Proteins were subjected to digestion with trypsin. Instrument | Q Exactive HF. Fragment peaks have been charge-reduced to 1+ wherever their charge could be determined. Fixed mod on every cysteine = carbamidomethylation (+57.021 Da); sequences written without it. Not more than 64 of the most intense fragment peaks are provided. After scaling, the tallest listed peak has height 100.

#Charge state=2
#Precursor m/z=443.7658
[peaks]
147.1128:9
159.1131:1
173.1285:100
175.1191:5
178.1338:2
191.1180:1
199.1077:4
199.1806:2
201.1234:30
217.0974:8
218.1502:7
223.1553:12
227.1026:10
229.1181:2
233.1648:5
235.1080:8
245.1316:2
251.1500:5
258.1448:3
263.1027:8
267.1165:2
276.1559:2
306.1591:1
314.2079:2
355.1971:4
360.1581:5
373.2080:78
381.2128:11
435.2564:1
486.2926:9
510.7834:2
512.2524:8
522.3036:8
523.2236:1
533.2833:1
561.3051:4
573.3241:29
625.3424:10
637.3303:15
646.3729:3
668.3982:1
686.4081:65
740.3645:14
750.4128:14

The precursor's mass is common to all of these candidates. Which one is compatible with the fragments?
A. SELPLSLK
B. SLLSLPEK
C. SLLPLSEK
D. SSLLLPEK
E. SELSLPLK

The answer is B.

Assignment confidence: 99%
Peak labels: 147.1128 [y1]; 276.1559 [y2]; 373.2080 [y3]; 486.2926 [y4]; 573.3241 [y5]; 686.4081 [y6]; 201.1234 [b2]; 314.2079 [b3]; 258.1448 [y2-18]; 355.1971 [y3-18]; 668.3982 [y6-18]; 173.1285 [a2]; 435.2564 [precursor-17^2]; 199.1077 [PE-28 internal]; 227.1026 [PE internal]